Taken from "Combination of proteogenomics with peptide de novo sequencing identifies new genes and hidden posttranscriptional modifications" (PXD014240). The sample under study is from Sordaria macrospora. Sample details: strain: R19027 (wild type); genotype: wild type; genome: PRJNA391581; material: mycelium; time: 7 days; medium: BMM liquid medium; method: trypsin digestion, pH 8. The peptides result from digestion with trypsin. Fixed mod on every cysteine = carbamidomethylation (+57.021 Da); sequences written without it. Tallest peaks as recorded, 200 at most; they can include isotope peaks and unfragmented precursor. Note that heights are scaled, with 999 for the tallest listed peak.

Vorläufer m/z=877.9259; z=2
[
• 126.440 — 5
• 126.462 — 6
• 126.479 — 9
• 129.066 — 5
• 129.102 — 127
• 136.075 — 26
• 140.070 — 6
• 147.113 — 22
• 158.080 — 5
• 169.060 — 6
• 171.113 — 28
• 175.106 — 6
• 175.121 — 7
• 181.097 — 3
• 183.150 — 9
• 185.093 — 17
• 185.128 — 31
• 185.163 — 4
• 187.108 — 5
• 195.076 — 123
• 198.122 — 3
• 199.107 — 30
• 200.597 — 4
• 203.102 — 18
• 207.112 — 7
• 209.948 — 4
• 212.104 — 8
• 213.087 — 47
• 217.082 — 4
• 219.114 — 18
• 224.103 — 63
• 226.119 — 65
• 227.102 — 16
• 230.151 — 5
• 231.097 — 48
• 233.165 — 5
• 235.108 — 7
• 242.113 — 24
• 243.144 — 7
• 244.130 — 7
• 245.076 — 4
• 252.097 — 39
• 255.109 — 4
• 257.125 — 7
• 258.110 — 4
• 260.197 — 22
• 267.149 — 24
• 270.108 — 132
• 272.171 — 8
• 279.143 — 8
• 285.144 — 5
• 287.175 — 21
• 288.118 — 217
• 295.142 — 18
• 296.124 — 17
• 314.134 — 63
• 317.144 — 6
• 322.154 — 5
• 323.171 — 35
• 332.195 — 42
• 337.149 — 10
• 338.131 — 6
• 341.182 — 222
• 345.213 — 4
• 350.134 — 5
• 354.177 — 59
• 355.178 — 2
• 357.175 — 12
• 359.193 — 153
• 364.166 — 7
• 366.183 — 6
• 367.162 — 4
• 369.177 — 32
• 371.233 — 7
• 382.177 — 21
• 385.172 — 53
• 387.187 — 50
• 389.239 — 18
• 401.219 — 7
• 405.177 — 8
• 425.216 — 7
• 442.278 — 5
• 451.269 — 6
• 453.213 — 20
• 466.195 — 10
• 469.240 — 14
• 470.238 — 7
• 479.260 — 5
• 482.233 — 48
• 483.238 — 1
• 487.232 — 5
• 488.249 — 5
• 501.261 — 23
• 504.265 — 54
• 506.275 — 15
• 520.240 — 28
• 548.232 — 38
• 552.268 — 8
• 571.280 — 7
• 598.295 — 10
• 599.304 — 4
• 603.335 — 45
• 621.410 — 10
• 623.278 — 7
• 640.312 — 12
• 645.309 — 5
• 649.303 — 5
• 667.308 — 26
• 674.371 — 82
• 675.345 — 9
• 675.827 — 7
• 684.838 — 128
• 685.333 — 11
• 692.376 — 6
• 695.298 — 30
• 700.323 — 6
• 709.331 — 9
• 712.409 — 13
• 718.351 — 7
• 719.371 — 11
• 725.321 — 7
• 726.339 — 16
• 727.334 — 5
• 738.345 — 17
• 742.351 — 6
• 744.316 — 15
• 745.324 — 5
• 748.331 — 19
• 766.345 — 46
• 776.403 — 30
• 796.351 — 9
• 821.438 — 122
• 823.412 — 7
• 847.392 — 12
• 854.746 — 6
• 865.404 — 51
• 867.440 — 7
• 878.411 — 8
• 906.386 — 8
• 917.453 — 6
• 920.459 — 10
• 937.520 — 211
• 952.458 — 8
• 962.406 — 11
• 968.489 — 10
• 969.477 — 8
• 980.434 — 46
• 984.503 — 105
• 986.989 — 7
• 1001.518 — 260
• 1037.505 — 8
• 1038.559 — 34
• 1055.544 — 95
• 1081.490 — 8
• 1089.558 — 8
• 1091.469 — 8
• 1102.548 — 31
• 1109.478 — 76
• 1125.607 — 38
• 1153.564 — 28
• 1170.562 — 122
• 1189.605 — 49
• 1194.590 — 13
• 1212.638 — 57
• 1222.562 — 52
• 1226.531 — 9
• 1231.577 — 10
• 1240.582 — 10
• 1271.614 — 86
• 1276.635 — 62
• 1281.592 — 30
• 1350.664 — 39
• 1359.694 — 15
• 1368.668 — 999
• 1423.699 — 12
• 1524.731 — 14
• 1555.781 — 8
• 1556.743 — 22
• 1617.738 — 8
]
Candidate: ETGVPTDAYFAVDEIK
Match confidence: 0.99
Chemical formula: C79H119N17O28; Calculated mass: 1753.8410 Da; From protein: MPN domain-containing protein (SMACR_02307, A0A8S9A0N4); Position in protein: 138-153; Taxon: Sordaria macrospora; Stretches of unproven order: E1-T2
Marked peaks: 129.102 = y1-H2O, 136.075 = imm. Y, 147.113 = y1, 171.113 = int. AV, 181.097 = int. PT-H2O, 199.107 = int. PT, 203.102 = a2, 207.112 = int. AY-CO, 213.087 = b2-H2O, 217.082 = int. TD, 219.114 = int. FA, 231.097 = b2, 235.108 = int. AY, 245.076 = int. DE, 260.197 = y2, 270.108 = b3-H2O, 288.118 = b3, 296.124 = int. PTD-H2O, 314.134 = int. PTD, 350.134 = int. DAY, 359.193 = a4, 369.177 = b4-H2O, 371.233 = y3-H2O, 382.177 = int. AYF, 385.172 = int. PTDA, 387.187 = b4, 389.239 = y3, 453.213 = int. AYFA, 504.265 = y4, 548.232 = int. PTDAY, 603.335 = y5, 674.371 = y6, 675.827 = y12-H2O^2, 684.838 = y12^2, 695.298 = int. PTDAYF, 821.438 = y7, 984.503 = y8, 1055.544 = y9, 1081.490 = b10, 1170.562 = y10, 1271.614 = y11, 1350.664 = y12-H2O, 1368.668 = y12